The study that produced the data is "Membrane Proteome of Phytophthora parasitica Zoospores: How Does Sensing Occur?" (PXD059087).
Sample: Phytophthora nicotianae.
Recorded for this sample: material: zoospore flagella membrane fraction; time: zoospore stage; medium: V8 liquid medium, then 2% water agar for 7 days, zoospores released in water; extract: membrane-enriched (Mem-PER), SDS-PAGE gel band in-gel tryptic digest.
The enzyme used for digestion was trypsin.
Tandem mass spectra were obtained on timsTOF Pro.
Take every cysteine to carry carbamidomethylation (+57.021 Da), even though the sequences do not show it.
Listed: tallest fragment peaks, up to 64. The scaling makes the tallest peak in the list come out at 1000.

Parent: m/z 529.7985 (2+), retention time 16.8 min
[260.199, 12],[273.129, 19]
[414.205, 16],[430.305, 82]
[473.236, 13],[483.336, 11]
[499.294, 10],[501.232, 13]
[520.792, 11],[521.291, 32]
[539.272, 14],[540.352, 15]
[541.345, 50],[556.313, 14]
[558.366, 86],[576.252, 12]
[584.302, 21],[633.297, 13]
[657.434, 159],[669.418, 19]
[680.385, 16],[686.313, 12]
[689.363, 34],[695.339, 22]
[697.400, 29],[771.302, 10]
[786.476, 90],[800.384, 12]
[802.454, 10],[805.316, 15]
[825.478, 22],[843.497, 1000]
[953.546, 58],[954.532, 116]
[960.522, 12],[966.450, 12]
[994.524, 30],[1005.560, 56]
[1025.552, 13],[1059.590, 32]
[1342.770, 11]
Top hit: SQGEVQGLLK [99%]
Mods: none
Calculated monoisotopic mass: 1057.5768 Da
Precursor mass error: +5.4 ppm
Intensity explained: 76%
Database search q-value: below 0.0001
Measured neutral mass: 1057.582 Da
Peak labels:
[260.199, 12] [y2],[273.129, 19] [n/a]
[414.205, 16] [n/a],[430.305, 82] [y4]
[473.236, 13] [a5],[483.336, 11] [n/a]
[499.294, 10] [n/a],[501.232, 13] [b5]
[520.792, 11] [precursor-H2O^2],[521.291, 32] [precursor-NH3^2]
[539.272, 14] [n/a],[540.352, 15] [n/a]
[541.345, 50] [n/a],[556.313, 14] [n/a]
[558.366, 86] [y5],[576.252, 12] [n/a]
[584.302, 21] [n/a],[633.297, 13] [n/a]
[657.434, 159] [y6],[669.418, 19] [n/a]
[680.385, 16] [n/a],[686.313, 12] [b7]
[689.363, 34] [n/a],[695.339, 22] [n/a]
[697.400, 29] [n/a],[771.302, 10] [n/a]
[786.476, 90] [y7],[800.384, 12] [n/a]
[802.454, 10] [n/a],[805.316, 15] [n/a]
[825.478, 22] [y8-H2O],[843.497, 1000] [y8]
[953.546, 58] [y9-H2O],[954.532, 116] [y9-NH3]
[960.522, 12] [n/a],[966.450, 12] [n/a]
[994.524, 30] [n/a],[1005.560, 56] [n/a]
[1025.552, 13] [n/a],[1059.590, 32] [n/a]
[1342.770, 11] [n/a]